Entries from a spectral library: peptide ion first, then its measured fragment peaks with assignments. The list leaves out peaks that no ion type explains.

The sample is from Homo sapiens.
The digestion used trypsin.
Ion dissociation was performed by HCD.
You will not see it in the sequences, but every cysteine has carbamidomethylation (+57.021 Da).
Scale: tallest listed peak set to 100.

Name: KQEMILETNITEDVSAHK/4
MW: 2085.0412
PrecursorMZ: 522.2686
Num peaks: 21
129.103 22 y1-H2O
147.113 14 y1
215.139 20 internal IT
216.098 34 internal TN
243.133 19 internal LE
284.172 17 y2
386.205 18 b3
442.242 32 y4
443.718 16 y8^2
517.246 67 b4
541.308 13 y5
557.283 14 y10^2
602.333 16 a5
607.810 19 y11^2
630.331 100 b5
656.342 31 y6
743.411 26 b6
785.382 29 y7
868.422 15 y8-H2O
886.428 91 y8
999.519 18 y9
Posterior probability: 99%

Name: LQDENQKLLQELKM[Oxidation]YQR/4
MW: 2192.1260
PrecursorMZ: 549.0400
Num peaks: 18
175.120 16 y1
225.125 17 b2-NH3
242.151 22 b2
427.736 19 y6^2
556.284 8 y8^2
612.997 8 y14^3
613.273 7 y4
651.338 63 y15^3
651.673 100 y15^3 iso1
661.350 8 b11-H2O^2
669.369 14 y10^2
669.872 16 y10^2 iso1
694.025 19 y16^3
694.357 31 y16^3 iso1
733.425 12 y11^2
741.379 18 y5
854.464 9 y6
919.501 16 y7-CH4SO
Posterior probability: 90%

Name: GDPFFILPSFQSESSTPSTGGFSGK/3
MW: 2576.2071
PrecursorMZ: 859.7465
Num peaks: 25
120.081 23 F immonium
185.092 9 internal PS
204.134 7 y2
217.133 22 internal PF-CO
245.129 19 internal PF
291.167 8 y3
392.196 26 internal PFF
419.209 22 y9^2
460.221 18 internal PSFQ
505.279 17 internal PFFI
552.280 5 y6
564.244 27 b5
618.362 12 internal PFFIL
653.321 14 y7
677.331 52 b6
740.358 9 y8
790.412 30 b7
837.411 100 y9
885.902 5 y18-NH3^2
894.399 24 y18^2
938.464 12 y10
950.950 22 y19^2
1025.498 16 y11
1112.525 21 y12
1328.603 13 y14
Posterior probability: 99%